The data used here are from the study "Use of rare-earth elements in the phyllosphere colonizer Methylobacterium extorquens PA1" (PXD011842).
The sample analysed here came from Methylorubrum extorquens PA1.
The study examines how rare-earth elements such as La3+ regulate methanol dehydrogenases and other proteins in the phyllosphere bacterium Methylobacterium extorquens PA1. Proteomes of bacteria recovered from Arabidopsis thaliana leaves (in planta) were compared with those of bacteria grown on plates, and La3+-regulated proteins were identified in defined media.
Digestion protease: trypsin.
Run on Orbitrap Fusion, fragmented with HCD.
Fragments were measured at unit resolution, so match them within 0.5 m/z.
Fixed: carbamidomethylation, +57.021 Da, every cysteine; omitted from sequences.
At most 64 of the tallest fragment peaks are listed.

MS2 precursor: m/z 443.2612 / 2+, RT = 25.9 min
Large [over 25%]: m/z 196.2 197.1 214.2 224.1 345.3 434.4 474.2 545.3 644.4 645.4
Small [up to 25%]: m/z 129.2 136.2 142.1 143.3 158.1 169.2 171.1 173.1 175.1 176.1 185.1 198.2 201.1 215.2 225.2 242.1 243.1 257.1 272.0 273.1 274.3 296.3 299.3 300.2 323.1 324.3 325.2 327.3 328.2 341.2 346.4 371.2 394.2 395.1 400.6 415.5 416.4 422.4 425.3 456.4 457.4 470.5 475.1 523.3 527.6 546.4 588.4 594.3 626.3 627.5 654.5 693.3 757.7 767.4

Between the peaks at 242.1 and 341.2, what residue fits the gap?
The difference is 99.1, which corresponds to valine (V), residue mass 99.1.

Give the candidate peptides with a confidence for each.
QIVAEAVR
Conf.: very high, 99%

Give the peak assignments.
{"158.1": "y1-17", "175.1": "y1", "214.2": "a2", "224.1": "b2-18", "242.1": "b2", "257.1": "y2-17", "274.3": "y2", "323.1": "b3-18", "328.2": "y3-17", "341.2": "b3", "345.3": "y3", "395.1": "b4-17", "434.4": "prec-18^2", "474.2": "y4", "475.1": "y4 isotope", "545.3": "y5", "546.4": "y5 isotope", "594.3": "b6-18", "644.4": "y6", "645.4": "y6 isotope"}

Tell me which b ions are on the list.
b2 and b3.

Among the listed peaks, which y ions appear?
y1, y2, y3, y4, y5 and y6.

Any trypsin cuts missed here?
It has none.

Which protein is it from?
Protein-export protein SecB (secB, A0A1S1P824), residues 123 to 130.